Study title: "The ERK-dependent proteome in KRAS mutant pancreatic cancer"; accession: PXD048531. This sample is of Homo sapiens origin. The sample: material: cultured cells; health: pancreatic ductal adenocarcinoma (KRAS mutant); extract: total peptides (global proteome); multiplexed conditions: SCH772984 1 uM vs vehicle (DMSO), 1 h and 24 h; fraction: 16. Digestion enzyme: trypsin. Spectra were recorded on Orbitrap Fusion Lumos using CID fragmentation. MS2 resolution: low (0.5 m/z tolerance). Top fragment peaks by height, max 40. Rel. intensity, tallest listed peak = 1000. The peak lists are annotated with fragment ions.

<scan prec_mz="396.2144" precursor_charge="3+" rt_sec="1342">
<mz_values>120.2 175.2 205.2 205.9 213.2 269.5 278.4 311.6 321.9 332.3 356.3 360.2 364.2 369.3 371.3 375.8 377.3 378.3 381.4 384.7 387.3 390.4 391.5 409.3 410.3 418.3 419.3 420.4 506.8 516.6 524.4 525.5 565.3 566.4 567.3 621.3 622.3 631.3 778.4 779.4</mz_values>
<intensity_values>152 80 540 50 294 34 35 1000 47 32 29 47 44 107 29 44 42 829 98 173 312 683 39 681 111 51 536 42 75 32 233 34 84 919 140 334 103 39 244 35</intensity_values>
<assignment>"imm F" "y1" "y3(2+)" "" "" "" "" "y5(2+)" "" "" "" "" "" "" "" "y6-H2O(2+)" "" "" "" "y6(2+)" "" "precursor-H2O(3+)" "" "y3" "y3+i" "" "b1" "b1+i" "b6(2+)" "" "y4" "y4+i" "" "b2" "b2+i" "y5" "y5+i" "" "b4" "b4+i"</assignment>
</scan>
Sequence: [TMTpro]-NFPDPHR
Match probability: 98%
Modifications: a TMTpro tag on the N-terminus
Calculated monoisotopic mass: 1185.6215 Da
Explained intensity: 73%
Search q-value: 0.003
Protein match: Tudor domain-containing protein 7 (TDRD7, Q8NHU6)
Position in protein: 824-830
Measured neutral mass: 1185.621 Da